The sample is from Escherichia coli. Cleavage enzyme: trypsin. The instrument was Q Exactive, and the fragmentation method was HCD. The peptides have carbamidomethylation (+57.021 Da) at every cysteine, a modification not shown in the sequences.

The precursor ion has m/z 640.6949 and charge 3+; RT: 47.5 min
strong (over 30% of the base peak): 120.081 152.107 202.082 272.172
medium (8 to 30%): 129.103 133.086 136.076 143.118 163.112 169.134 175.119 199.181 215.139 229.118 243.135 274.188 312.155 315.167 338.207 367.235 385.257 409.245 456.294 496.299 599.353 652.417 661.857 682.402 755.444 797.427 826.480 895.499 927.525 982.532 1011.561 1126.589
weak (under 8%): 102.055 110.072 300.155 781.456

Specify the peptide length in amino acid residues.
It contains 17 residues.

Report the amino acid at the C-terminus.
It is arginine (R).

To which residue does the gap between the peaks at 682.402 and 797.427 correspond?
The separation is 115.025, consistent with aspartate (D) at residue mass 115.027.

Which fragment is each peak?
imm H: 110.072
y1: 175.119
b2: 202.082
b3: 315.167
int(GIK(cr)): 367.235
y4: 496.299
y11++: 661.857
y6: 682.402
y7: 797.427
y9: 1011.561
y10: 1126.589

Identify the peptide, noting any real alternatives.
SNIIGIK(cr)DTIDSVAHLR (fairly confident, 90%)

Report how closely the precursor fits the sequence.
The calculated m/z is 640.6898, so the error is +7.9 ppm.

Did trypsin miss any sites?
Missed sites: 0.